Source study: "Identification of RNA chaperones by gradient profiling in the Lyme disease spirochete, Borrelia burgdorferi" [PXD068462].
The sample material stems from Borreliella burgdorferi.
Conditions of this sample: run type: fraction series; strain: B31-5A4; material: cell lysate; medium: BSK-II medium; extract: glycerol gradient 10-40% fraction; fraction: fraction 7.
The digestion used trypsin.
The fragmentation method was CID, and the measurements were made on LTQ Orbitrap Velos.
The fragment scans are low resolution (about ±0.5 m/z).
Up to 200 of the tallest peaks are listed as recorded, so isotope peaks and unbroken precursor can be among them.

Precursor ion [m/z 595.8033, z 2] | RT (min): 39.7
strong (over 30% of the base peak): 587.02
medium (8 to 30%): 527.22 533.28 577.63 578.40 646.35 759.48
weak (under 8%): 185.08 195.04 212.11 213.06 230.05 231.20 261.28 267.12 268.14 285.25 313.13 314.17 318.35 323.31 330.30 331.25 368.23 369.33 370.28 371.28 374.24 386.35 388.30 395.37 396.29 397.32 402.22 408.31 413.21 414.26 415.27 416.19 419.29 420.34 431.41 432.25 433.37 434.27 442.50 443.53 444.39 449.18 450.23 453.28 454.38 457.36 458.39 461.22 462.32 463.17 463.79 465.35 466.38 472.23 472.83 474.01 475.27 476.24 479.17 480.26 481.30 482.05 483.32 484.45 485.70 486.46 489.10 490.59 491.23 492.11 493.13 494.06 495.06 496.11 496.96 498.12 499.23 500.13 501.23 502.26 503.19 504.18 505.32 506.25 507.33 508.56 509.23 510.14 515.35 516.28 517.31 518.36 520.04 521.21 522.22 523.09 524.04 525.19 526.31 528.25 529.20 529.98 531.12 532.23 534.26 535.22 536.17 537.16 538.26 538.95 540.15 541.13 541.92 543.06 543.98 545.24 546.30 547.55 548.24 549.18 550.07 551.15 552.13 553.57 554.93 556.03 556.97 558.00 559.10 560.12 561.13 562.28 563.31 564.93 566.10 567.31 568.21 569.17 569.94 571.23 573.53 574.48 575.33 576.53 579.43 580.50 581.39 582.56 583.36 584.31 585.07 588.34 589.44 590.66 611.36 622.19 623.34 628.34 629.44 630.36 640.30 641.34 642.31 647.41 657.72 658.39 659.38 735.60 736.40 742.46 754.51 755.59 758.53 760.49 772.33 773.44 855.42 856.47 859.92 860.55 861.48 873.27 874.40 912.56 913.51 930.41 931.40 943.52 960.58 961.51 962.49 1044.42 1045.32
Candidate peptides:
1) DNTTIINTGNK (almost certain, 99%)
Elemental formula: C48H83N15O20
Theoretical neutral mass: 1189.5939 Da
Bonds covered: 6 of 10
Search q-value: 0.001
Protein: Chaperonin GroEL (groEL, P0C923)
Taxon: Borreliella burgdorferi
Residues whose order the peaks leave open: D1-N2, T8-K11
Matched peaks:
- precursor-H2O++, 587.02
- y6, 646.35
- y5, 533.28
- b5-H2O, 527.22
- y7, 759.48
- b5, 545.24
- y8, 860.55
- y6 13C, 647.41
- b6, 658.39
- b4-H2O, 414.26
- y9, 961.51
- b6-NH3, 641.34
- b6-H2O, 640.30
- y5 13C, 534.26
- b4, 432.25
- y8 13C, 861.48
- y7 13C, 760.49
- y4, 419.29
- y6-NH3, 629.44
- b2, 230.05
- y9 13C, 962.49
- b5 13C, 546.30
- b6 13C, 659.38
- b6-NH3 13C, 642.31
- b4-H2O 13C, 415.27
- y6-NH3 13C, 630.36
- b4 13C, 433.37
- y4 13C, 420.34